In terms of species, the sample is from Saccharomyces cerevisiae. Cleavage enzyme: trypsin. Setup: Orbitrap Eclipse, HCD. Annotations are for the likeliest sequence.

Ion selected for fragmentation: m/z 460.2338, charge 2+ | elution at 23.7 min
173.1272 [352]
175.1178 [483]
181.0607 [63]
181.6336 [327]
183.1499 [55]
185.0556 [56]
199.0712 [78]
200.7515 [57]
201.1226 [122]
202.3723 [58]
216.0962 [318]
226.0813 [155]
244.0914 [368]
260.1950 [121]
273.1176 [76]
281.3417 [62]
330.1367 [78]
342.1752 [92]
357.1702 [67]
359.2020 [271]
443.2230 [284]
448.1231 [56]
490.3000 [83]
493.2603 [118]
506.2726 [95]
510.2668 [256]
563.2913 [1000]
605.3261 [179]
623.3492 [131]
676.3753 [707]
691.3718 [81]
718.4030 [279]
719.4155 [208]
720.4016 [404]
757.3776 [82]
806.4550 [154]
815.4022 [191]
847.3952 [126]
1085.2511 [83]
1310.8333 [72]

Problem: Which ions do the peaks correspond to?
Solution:
175.1178	y1
359.2020	y3
506.2726	y4
563.2913	y5
676.3753	y6
244.0914	b2
342.1752	y3-NH3
226.0813	b2-H2O
216.0962	a2

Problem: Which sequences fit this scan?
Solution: NEIGFPSR
Assignment confidence: 99%
Alternatives: none in contention

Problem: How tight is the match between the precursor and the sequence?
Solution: That is an error of -3.1 ppm, since the calculated m/z is 460.2352.